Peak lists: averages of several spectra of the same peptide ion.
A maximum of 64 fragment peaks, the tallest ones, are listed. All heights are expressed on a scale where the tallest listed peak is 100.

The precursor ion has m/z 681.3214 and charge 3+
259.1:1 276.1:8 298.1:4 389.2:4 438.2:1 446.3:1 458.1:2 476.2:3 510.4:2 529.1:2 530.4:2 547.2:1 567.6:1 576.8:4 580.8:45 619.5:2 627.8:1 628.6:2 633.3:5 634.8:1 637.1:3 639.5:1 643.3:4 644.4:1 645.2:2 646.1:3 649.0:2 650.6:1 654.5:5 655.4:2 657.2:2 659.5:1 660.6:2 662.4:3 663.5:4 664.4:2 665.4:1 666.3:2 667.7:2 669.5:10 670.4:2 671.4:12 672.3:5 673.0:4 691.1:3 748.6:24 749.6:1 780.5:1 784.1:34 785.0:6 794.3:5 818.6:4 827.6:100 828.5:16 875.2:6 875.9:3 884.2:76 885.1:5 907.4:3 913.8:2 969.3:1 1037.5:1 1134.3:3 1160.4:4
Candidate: DC[Carbamidomethyl]LSADDLDEQHIEIIR 99%
Molecular formula: C84H136N24O33S | Calculated monoisotopic mass: 2040.9422 Da | Share of listed intensity explained: 57% | Bonds covered: 9 of 16
Peaks accounted for:
276.1 → b2+
389.2 → b3+
458.1 → b4-H2O+
476.2 → b4+
530.4 → y4+
576.8 → y9++
633.3 → y10++
662.4 → b6+
748.6 → y12++
784.1 → y13++
827.6 → y14++
884.2 → y15++
1134.3 → b10+

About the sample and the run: In terms of species, the sample is from Schizosaccharomyces pombe. Which fragmentation method? CID. Expect fragment mass errors of up to 0.5 m/z.